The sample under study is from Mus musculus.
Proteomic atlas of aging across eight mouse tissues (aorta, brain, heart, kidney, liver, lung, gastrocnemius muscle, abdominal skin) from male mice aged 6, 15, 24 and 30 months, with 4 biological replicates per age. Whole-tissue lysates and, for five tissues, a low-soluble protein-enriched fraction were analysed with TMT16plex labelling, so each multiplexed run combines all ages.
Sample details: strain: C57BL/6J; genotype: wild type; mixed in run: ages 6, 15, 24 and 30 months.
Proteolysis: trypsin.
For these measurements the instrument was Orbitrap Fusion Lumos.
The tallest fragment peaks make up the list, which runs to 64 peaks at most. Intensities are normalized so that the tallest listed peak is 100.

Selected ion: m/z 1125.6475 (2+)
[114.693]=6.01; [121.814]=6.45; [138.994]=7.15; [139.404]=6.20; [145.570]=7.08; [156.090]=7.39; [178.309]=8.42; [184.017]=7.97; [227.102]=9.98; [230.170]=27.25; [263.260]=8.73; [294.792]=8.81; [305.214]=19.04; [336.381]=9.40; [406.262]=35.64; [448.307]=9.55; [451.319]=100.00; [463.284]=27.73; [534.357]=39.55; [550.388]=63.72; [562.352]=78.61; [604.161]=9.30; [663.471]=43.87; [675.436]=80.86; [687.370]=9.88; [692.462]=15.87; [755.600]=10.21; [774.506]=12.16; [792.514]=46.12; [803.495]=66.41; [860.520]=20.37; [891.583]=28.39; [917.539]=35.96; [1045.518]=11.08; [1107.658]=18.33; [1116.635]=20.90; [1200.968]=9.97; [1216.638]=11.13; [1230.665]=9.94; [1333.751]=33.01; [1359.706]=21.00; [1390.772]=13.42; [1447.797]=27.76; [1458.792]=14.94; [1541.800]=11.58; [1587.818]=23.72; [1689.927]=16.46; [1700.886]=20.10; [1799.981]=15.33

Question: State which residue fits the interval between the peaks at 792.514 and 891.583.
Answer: Between the peaks lies a gap of 99.069, matching valine (V), for which the residue mass is 99.068.

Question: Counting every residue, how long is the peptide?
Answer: It has 16 residues.

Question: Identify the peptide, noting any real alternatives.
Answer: (tmtpro)-TGVLQGGPESEVEIVK(tmtpro) (prob. 99%)

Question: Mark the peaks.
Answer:
227.102  internal PE
305.214  intact tag
406.262  b1
451.319  y1
463.284  b2
534.357  a3
550.388  y2
562.352  b3
663.471  y3
675.436  b4
774.506  y4-H2O
792.514  y4
803.495  b5
860.520  b6
891.583  y5
917.539  b7
1107.658  y7
1116.635  parent-H2O++
1230.665  b10
1333.751  y9
1359.706  b11
1390.772  y10
1447.797  y11
1587.818  b13
1799.981  b15